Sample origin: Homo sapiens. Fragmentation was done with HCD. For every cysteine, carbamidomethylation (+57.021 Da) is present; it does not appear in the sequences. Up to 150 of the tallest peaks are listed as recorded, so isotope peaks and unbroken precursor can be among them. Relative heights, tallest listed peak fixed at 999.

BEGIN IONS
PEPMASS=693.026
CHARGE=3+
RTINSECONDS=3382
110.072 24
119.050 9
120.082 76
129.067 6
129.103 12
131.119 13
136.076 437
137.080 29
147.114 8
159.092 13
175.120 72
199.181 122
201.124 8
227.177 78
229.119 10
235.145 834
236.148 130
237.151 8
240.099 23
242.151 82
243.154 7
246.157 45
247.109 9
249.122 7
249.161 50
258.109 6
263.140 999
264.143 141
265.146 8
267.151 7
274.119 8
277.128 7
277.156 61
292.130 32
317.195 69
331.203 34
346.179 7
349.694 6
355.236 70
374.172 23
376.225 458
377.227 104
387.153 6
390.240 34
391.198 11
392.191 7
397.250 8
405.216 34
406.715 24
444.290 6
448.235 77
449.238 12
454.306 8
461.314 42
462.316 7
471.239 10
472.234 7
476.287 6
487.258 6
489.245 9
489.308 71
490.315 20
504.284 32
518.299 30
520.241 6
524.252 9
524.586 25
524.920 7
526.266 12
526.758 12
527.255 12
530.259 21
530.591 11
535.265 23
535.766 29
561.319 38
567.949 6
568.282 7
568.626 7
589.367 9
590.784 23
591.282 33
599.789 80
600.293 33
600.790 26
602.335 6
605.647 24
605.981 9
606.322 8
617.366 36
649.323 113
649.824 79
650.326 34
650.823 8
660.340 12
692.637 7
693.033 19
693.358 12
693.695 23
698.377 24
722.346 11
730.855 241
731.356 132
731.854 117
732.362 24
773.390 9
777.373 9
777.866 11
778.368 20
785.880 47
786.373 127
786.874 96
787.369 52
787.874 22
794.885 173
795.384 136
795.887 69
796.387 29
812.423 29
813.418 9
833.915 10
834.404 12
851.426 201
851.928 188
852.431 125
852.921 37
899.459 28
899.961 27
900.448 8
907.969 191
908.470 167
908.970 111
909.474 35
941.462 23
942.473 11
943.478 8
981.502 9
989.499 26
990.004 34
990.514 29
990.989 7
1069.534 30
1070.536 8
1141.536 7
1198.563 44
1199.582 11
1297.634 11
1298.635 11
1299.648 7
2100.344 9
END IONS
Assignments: 175.120 -> y1 | 246.157 -> y2 | 317.195 -> y3 | 448.235 -> y4 | 561.319 -> y5 | 698.377 -> y6 | 349.694 -> y6^2 | 812.423 -> y7 | 406.715 -> y7^2 | 941.462 -> y8 | 471.239 -> y8^2 | 1069.534 -> y9 | 535.265 -> y9^2 | 1198.563 -> y10 | 599.789 -> y10^2 | 1297.634 -> y11 | 649.323 -> y11^2 | 730.855 -> y12^2 | 794.885 -> y13^2 | 851.426 -> y14^2 | 567.949 -> y14^3 | 907.969 -> y15^2 | 605.647 -> y15^3 | 989.499 -> y16^2 | 263.140 -> b2 | 376.225 -> b3 | 489.308 -> b4 | 617.366 -> b5 | 526.266 -> y9-18^2 | 526.758 -> y9-17^2 | 590.784 -> y10-18^2 | 722.346 -> y12-17^2 | 785.880 -> y13-18^2 | 786.373 -> y13-17^2 | 899.459 -> y15-17^2 | 235.145 -> a2 | 461.314 -> a4 | 199.181 -> internal-LL-28 | 201.124 -> internal-VE-28 | 227.177 -> internal-LL | 229.119 -> internal-VE | 240.099 -> internal-EQ-18 | 242.151 -> internal-LQ | 249.161 -> internal-YL-28 | 258.109 -> internal-EQ | 277.156 -> internal-YL | 292.130 -> internal-QY | 355.236 -> internal-LLQ | 387.153 -> internal-EQE | 390.240 -> internal-YLL | 391.198 -> internal-QYV | 405.216 -> internal-LQY | 504.284 -> internal-LQYV | 518.299 -> internal-YLLQ | 520.241 -> internal-QYVE | 110.072 -> Imm-H | 136.076 -> Imm-Y | 137.080 -> Imm-Y+i | 236.148 -> a2+i | 237.151 -> a2+2i | 243.154 -> internal-LQ+i | 264.143 -> b2+i | 265.146 -> b2+2i | 377.227 -> b3+i | 449.238 -> y4+i | 462.316 -> a4+i | 490.315 -> b4+i | 527.255 -> y9-17^2+i | 535.766 -> y9^2+i | 568.282 -> y14^3+i | 591.282 -> y10-18^2+i | 600.293 -> y10^2+i | 600.790 -> y10^2+2i | 605.981 -> y15^3+i | 649.824 -> y11^2+i | 650.326 -> y11^2+2i | 650.823 -> y11^2+3i | 731.356 -> y12^2+i | 731.854 -> y12^2+2i | 732.362 -> y12^2+3i | 786.874 -> y13-17^2+i | 787.369 -> y13-17^2+2i | 787.874 -> y13-17^2+3i | 795.384 -> y13^2+i | 795.887 -> y13^2+2i | 796.387 -> y13^2+3i | 851.928 -> y14^2+i | 852.431 -> y14^2+2i | 899.961 -> y15-17^2+i | 908.470 -> y15^2+i | 908.970 -> y15^2+2i | 909.474 -> y15^2+3i | 942.473 -> y8+i | 943.478 -> y8+2i | 990.004 -> y16^2+i | 990.514 -> y16^2+2i | 1070.536 -> y9+i | 1298.635 -> y11+i | 1299.648 -> y11+2i
Best candidate: VYLLQYVEQENHLMAAR (very strong)
Calculated monoisotopic mass: 2076.0462 Da | Intensity explained: 92% | Bonds covered: 16 of 16 | Order taken from the database: none